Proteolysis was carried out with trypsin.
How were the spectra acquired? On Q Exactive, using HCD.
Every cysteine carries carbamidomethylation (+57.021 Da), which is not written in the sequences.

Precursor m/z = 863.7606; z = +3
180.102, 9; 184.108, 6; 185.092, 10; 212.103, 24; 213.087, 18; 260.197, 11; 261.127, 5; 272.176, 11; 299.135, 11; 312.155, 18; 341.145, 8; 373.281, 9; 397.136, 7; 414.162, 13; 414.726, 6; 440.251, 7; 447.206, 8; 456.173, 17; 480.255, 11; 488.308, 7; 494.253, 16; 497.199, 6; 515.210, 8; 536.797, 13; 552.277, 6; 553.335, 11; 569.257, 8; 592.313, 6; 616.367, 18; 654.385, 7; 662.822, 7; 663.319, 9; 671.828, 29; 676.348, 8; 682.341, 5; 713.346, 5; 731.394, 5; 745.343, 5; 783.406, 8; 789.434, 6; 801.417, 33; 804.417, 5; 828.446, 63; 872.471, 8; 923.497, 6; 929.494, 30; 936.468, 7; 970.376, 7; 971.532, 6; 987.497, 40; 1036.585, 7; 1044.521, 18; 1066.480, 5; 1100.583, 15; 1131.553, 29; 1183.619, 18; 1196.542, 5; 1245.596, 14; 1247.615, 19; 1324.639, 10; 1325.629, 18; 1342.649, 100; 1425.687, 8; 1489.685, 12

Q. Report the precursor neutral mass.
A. The value is 2588.260 Da, the product of (m/z − 1.00728) and 3.

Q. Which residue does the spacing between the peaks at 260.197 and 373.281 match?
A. With a residue mass of 113.084, leucine or isoleucine (L/I) matches the gap of 113.084.

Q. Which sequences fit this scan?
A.
1. DPVKLTM(+15.99)WIM(+15.99)PNSDTPDQDLLK, very high, 99%

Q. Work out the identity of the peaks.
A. y12 = 1342.649; y7 = 828.446; b8 = 987.497; b7 = 801.417; y8 = 929.494; y10 = 1131.553; y12(2+) = 671.828; internal PN = 212.103; b10 = 1247.615; y9 = 1044.521; y12-NH3 = 1325.629; y5 = 616.367; b2 = 213.087; b3 = 312.155; b10-CH4SO = 1183.619; internal PDQD = 456.173; b8(2+) = 494.253; b9 = 1100.583; y11 = 1245.596; internal PNSD = 414.162; y13 = 1489.685; internal PNS = 299.135; y2 = 260.197; b5 = 553.335; a2 = 185.092; y12-H2O = 1324.639; y12-NH3(2+) = 663.319; y3 = 373.281; y13-CH4SO = 1425.687; internal PDQDL = 569.257; internal PNSDT = 515.210; internal M(+15.99)WI = 447.206; b7-H2O = 783.406; internal PDQ = 341.145; b6 = 654.385; b4 = 440.251; y12-H2O(2+) = 662.822; y4 = 488.308; b9-CH4SO = 1036.585; b8-CH4SO = 923.497; y7(2+) = 414.726; internal PN-CO = 184.108; y13(2+) = 745.343; internal PDQDLL = 682.341; y13-CH4SO(2+) = 713.346; internal IM(+15.99) = 261.127; y6 = 731.394

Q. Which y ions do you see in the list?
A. y2, y3, y4, y5, y6, y7, y8, y9, y10, y11, y12 and y13.

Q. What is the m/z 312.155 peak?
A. Peak m/z 312.155 -> b3: the first 3 residues (DPV), charge 1+.

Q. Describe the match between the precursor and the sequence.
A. m/z calculated: 863.7574. Resulting error: +3.8 ppm.